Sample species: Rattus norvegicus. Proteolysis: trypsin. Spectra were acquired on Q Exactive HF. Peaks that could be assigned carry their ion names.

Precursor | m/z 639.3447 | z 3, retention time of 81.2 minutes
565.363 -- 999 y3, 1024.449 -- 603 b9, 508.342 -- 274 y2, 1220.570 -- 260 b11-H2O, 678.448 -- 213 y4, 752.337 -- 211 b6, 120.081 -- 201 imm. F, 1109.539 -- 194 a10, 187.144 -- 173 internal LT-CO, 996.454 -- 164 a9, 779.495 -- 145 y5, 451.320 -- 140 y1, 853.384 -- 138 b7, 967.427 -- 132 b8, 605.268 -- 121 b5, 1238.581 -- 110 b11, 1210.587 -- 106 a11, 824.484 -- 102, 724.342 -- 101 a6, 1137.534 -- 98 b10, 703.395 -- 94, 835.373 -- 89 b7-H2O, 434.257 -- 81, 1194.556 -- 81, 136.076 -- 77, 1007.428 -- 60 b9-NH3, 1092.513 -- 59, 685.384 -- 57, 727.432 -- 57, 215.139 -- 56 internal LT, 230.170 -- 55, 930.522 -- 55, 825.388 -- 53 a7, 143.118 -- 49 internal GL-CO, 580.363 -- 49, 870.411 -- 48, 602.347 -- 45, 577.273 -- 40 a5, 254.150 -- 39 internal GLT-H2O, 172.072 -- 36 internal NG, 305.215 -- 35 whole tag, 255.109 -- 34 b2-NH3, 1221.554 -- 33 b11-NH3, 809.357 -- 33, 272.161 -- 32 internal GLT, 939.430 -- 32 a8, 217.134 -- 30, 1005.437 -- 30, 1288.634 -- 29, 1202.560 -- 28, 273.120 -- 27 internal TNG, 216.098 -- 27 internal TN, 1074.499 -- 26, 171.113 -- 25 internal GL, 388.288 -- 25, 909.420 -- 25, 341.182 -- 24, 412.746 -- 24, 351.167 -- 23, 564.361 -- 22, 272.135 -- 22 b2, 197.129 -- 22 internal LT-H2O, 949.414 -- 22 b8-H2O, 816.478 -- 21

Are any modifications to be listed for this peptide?
Yes (a TMTpro tag on K15).

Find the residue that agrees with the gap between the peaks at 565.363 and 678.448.
Gap 113.085: leucine or isoleucine (L/I), residue mass 113.084.

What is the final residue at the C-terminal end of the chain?
K = lysine.

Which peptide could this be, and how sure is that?
  DREGFFTNGLTLGGK[TMTpro] (99%)

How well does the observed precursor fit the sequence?
The m/z calculates to 639.3447, so the error is -0.1 ppm.

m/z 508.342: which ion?
The ion at m/z 508.342 is y2, corresponding to the last 2 residues (GK), charge 1+.

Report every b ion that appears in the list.
b2, b5, b6, b7, b8, b9, b10 and b11.